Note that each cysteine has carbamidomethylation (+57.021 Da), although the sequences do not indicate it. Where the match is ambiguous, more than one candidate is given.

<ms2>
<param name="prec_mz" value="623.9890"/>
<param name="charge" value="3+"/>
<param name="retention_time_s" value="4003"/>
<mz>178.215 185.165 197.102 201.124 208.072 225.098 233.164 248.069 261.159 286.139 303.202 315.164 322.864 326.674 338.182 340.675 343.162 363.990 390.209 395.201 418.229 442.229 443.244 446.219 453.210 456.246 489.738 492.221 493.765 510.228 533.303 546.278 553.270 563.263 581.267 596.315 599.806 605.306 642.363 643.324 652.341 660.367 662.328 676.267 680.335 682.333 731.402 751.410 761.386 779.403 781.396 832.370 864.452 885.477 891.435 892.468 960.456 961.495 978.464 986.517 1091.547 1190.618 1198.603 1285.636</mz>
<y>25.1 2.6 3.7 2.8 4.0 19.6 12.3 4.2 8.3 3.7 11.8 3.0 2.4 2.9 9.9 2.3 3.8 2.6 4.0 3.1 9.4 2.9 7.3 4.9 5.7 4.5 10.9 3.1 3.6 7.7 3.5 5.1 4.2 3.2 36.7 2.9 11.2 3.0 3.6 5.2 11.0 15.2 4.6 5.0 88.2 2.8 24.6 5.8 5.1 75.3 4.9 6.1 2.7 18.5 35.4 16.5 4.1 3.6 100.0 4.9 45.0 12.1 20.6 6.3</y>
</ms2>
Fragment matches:
303.20: y3
418.23: y4
660.37: y5
731.40: y6
891.44: y7
446.22: y7++
978.46: y8
489.74: y8++
1091.55: y9
546.28: y9++
1190.62: y10
225.10: b2
338.18: b3
395.20: b4
510.23: b5
581.27: b6
680.34: b7
340.68: b7++
779.40: b8
390.21: b8++
642.36: y5-H2O
960.46: y8-H2O
492.22: b5-H2O
662.33: b7-H2O
761.39: b8-H2O
197.10: a2
553.27: a6
652.34: a7
751.41: a8
201.12: int(IS)
248.07: int(SC)
286.14: int(IGD)
343.16: int(GDAV)
First choice: SHIGDAVVISCAK[GG]DGVK - 99%
Molecular formula: C78H132N24O27S
Calculated mass: 1868.9414 Da
Error: +2.0 ppm
Bonds covered: 13 of 16
Protein: Proliferating cell nuclear antigen (PCNA, P12004)
Species: Homo sapiens
Neutral mass: 1868.945 Da

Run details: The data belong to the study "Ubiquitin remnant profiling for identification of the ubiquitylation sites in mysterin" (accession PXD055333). The sample under study is from Homo sapiens. Protease used: trypsin. Mass spectrometer Orbitrap Fusion Lumos, fragmentation HCD.